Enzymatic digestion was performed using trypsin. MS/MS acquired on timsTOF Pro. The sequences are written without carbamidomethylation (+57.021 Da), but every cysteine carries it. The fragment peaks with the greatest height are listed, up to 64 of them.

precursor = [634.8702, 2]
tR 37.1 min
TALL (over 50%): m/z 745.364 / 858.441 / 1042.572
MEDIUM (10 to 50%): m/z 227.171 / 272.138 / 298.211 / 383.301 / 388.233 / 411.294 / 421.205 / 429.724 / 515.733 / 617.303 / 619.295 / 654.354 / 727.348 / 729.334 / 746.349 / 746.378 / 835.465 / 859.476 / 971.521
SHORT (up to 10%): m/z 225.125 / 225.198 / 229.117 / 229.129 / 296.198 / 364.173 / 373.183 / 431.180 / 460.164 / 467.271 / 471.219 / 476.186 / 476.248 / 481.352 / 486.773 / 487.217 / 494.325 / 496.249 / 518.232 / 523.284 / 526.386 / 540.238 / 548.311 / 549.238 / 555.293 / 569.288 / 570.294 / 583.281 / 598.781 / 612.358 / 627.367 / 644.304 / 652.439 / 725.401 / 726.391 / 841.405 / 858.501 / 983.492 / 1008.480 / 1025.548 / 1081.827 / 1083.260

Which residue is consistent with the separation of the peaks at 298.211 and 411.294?
A residue mass of 113.084, that of leucine or isoleucine (L/I), matches the observed gap of 113.083.

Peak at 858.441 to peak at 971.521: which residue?
The peaks are 113.080 apart, matching leucine or isoleucine (L/I) with residue mass 113.084.

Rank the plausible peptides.
LLAILQNDVNR - 99%

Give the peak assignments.
227.171  b2
272.138  y2-NH3
298.211  b3
364.173  y6-H2O 2+
373.183  y6 2+
383.301  a4
388.233  y3
411.294  b4
421.205  y7-NH3 2+
429.724  y7 2+
471.219  int. LQND
617.303  y5
652.439  b6
727.348  y6-H2O
745.364  y6
841.405  y7-NH3
858.441  y7
971.521  y8
1025.548  y9-NH3
1042.572  y9

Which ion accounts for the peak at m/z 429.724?
That peak, m/z 429.724, is y7 2+: the last 7 residues (LQNDVNR), charge 2+.

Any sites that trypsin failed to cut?
There are none.

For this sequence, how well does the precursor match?
That is an error of +0.8 ppm, since the calculated m/z is 634.8697.

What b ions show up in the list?
b2, b3, b4 and b6.